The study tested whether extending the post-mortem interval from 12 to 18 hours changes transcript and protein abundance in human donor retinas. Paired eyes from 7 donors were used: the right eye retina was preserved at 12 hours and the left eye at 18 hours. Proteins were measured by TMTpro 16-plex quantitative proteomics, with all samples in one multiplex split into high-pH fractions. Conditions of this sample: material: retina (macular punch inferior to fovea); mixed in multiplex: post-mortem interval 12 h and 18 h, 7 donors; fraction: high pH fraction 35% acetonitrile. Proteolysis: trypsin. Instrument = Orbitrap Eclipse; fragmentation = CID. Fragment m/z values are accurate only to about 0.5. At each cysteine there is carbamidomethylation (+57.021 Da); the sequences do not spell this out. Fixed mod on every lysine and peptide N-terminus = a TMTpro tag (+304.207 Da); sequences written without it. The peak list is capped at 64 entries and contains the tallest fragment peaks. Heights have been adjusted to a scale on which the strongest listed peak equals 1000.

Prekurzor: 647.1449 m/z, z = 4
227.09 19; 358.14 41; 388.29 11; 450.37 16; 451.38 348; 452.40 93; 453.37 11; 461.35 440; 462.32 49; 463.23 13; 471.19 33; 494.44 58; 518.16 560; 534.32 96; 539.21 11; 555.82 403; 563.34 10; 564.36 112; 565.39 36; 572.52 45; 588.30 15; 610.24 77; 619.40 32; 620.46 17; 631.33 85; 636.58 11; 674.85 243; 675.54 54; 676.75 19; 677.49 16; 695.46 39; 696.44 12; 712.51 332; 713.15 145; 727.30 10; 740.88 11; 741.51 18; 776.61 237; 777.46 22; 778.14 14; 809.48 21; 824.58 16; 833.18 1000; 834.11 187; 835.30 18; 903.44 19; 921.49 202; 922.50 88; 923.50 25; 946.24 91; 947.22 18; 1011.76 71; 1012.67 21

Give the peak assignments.
451.38: y1
452.40: y1 isotope
461.35: y5++
564.36: y2
565.39: y2 isotope
695.46: y3
696.44: y3 isotope
776.61: b8++
833.18: b9++
921.49: y5
922.50: y5 isotope
946.24: b11++
1011.76: b12++

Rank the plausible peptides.
- LKPEYLQALPEMLK (almost certain)